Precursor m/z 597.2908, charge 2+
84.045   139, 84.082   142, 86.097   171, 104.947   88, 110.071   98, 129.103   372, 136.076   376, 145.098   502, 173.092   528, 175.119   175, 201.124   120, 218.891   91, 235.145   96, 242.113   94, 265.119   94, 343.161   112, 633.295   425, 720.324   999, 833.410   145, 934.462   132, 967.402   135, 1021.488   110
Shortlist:
1. TASTLSGGESQR (0.99)
Chemical formula: C46H80N16O21
Matched intensity: 71%
Bonds covered: 6 of 11
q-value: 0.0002
Source protein: UvrABC system protein A (uvrA, Q1D945)
Location: 486-497
Organism: Myxococcus xanthus
Observed mass: 1192.567 Da
Fragment ions: 84.05 immonium E-H2O, 86.10 immonium L/I, 145.10 a2, 173.09 b2, 175.12 y1, 201.12 int LS, 242.11 b3-H2O, 343.16 b4-H2O, 633.30 y6, 720.32 y7, 833.41 y8, 934.46 y9, 1021.49 y10

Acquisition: Sample organism: Myxococcus xanthus DK 1622. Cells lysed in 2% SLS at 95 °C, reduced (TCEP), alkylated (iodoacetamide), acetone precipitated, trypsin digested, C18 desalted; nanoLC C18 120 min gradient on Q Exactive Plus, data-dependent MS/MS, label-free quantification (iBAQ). Sample details: strain: DK1622 derivative. The protease here was trypsin.